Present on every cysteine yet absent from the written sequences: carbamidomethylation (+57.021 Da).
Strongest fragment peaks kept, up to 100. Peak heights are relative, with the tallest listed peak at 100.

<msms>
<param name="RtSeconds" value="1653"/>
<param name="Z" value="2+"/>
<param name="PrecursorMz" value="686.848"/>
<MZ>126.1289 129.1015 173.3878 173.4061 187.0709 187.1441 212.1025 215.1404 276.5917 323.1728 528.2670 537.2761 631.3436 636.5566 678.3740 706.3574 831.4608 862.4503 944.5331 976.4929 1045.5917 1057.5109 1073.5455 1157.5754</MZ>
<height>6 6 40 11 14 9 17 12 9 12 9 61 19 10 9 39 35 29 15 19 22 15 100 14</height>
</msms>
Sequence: DAIPNGVTLCNAK
How sure: fairly confident
Modified residues: only the fixed ones; Elemental formula: C57H97N17O20S; Monoisotopic mass: 1371.6816 Da; Protein match: Hydroxypyruvate reductase (FEAC_28300, A0A0D8FQ46); Residues: 75-87; Precursor neutral mass: 1371.681 Da; Order not fixed by the main ion series: D1-A2, G6-V7, T8-K13
Labelled peaks:
706.3574  y6
862.4503  y8
976.4929  y9
1073.5455  y10
537.2761  y10^2
187.0709  b2
129.1015  y1-H2O
528.2670  y10-H2O^2
187.1441  int TL-CO
212.1025  int PN
215.1404  int TL

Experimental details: The sample was sourced from Ferrimicrobium acidiphilum DSM 19497. Sample details: run type: fraction series; strain: DSM 19497; material: cells; fraction: basic reverse phase fraction 07. For digestion, trypsin was used. The measurements used Orbitrap Fusion as the mass spectrometer and HCD for fragmentation.